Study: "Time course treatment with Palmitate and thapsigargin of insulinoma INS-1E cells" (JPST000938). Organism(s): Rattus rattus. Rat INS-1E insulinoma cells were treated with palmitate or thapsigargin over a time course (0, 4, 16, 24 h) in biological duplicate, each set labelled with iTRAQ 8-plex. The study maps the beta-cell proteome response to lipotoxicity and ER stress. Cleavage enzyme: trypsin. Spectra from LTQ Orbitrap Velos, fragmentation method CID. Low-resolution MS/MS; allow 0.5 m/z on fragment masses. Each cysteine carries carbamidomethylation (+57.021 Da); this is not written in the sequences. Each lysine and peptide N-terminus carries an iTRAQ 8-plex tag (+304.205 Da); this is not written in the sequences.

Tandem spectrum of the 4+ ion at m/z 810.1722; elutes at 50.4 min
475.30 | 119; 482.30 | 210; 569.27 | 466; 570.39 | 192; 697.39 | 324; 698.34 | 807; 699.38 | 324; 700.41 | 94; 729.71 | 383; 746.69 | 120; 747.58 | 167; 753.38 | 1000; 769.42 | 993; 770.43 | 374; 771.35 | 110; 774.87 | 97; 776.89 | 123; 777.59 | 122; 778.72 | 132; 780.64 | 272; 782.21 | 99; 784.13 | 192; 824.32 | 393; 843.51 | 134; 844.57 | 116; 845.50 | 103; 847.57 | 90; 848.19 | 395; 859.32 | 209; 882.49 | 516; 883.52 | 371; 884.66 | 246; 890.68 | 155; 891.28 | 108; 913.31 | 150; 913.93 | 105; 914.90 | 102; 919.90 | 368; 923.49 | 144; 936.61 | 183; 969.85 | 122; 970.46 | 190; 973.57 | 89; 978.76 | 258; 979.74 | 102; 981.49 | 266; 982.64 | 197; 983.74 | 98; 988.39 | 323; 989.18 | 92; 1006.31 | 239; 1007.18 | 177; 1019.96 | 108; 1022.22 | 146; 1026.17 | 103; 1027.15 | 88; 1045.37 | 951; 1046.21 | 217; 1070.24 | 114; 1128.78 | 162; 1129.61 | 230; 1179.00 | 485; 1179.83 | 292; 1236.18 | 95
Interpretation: LGPPSSPSAADKEENPAVLAESCFR - confident
PTMs: only the fixed ones
Explained intensity: 45%
Bonds covered: 12 of 24
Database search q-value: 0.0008
From protein: EFR3 homolog A (Efr3a, A0ABK0LXL3)
Protein positions: 242-266
Neutral mass: 3236.660 Da
Stretches of unproven order: L1-G2, P3-S6, P7-K12, P16-A17, C23-R25
Annotation:
  769.42 y6
  1045.37 b15²⁺
  698.34 y5
  882.49 y7
  1179.00 b18²⁺
  569.27 y4
  770.43 y6 isotope
  883.52 y7 isotope
  699.38 y5 isotope
  988.39 b14²⁺
  981.49 y8
  482.30 y3
  859.32 b12²⁺
  982.64 y8 isotope
  570.39 y4 isotope
  923.49 b13²⁺
  843.51 b6
  475.30 b2